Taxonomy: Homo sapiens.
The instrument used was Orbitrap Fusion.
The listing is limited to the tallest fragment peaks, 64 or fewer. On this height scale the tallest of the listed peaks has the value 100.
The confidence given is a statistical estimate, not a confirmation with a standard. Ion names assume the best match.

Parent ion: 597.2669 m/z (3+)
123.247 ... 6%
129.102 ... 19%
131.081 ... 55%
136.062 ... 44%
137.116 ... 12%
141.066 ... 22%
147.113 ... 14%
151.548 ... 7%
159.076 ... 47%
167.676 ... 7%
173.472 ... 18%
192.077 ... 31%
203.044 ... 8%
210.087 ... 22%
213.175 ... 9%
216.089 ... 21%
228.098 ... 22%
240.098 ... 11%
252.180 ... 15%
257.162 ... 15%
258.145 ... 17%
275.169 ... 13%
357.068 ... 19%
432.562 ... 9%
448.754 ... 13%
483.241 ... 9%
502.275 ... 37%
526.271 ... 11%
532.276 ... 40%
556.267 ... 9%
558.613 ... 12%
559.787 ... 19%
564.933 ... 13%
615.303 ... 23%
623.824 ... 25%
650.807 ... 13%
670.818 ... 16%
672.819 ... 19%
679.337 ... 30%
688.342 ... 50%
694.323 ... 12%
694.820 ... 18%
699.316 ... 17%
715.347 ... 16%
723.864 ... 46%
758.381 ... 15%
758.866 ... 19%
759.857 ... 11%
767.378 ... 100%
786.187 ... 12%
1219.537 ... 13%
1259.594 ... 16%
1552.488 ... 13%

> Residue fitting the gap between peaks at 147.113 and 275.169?
The gap comes to 128.056. The residue that fits is glutamine (Q), residue mass 128.059.

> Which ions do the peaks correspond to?
147.113 is y1+ | 275.169 is y2+ | 672.819 is y10++ | 159.076 is b2+ | 129.102 is y1-H2O+ | 257.162 is y2-H2O+ | 258.145 is y2-NH3+ | 502.275 is y8-H3PO4++ | 559.787 is y9-H3PO4++ | 623.824 is y10-H3PO4++ | 688.342 is y11-H3PO4++ | 723.864 is y12-H3PO4++ | 767.378 is y13-H3PO4++ | 141.066 is b2-H2O+ | 228.098 is b3-H2O+ | 131.081 is a2+

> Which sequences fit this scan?
GTSAEQDNRFS(+79.97)NKQK
Certainty: 0.99

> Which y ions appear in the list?
y1, y2 and y10.